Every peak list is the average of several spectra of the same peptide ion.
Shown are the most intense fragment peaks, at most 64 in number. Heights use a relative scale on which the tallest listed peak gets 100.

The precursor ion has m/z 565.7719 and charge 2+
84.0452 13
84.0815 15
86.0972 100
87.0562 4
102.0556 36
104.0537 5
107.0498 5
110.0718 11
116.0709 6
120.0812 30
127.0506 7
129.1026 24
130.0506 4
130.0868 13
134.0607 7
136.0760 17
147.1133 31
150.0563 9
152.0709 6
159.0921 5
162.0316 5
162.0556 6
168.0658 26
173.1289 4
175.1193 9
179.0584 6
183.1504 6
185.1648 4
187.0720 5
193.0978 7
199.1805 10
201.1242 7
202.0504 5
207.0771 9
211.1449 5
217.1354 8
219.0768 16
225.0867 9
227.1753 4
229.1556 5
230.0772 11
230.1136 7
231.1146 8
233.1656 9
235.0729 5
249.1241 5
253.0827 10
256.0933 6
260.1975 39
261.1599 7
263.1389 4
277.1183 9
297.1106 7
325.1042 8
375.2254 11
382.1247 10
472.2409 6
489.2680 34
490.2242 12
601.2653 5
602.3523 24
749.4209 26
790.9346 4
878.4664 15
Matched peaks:
147.1133 y1 +K
260.1975 y2 +I
375.2254 y3 +D
489.2680 y4 +N
602.3523 y5 +I
749.4209 y6 +F
878.4664 y7 +E
253.0827 b2 +GY(+31.99)
382.1247 b3 +E
129.1026 y1-H2O
130.0868 y1-NH3
472.2409 y4-NH3
235.0729 b2-H2O
225.0867 a2
230.0772 internal ND
233.1656 internal FI-CO
249.1241 internal EF-CO
261.1599 internal FI
277.1183 internal EF
297.1106 internal Y(+31.99)E-CO
325.1042 internal Y(+31.99)E
490.2242 internal FIND
84.0452 imm. E-H2O
84.0815 imm. K-NH3
86.0972 imm. L/I
87.0562 imm. N
102.0556 imm. E
120.0812 imm. F
136.0760 imm. Y
First choice: GY(+31.99)EFINDIK
ID confidence: very high, 99%
Matched intensity: 69%
Protein match: Elongation factor G (fusA, P0A6M8)
Protein's organism: Escherichia coli

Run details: Species: Escherichia coli. For these spectra the fragmentation method was HCD.